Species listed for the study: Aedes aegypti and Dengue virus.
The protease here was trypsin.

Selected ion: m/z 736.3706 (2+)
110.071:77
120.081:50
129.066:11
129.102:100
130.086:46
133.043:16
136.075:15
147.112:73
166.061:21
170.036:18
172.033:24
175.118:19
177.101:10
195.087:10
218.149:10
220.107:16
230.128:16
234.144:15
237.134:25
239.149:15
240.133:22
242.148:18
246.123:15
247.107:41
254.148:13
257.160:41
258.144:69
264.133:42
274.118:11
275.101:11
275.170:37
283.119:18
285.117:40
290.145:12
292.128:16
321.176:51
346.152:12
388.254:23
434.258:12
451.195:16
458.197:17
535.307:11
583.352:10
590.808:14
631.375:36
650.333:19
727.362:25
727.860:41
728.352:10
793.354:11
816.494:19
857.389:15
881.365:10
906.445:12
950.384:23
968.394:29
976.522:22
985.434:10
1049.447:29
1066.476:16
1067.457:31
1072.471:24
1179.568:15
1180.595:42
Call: QYGFC[+57.0215]K[+57.0215]GSVIQK
Estimated confidence: 0.75
Neutral mass: 1470.727 Da
Fragment annotation: imm(F) at 120.081; y1-H2O at 129.102; y1-NH3 at 130.086; imm(C(cam)) at 133.043; imm(Y) at 136.075; y1 at 147.112; int(IQ) at 242.148; y2-H2O at 257.160; y2-NH3 at 258.144; a2 at 264.133; b2-H2O at 274.118; b2-NH3 at 275.101; y2 at 275.170; b2 at 292.128; int(C[+57.0215]K[+57.0215]) at 346.152; y3 at 388.254; y10(2+) at 590.808; y6 at 631.375; prec-H2O(2+) at 727.362; prec-NH3(2+) at 727.860; y7 at 816.494; b7-NH3 at 881.365; b8-NH3 at 968.394; y8 at 976.522; b9-H2O at 1066.476; b9-NH3 at 1067.457; b10-H2O at 1179.568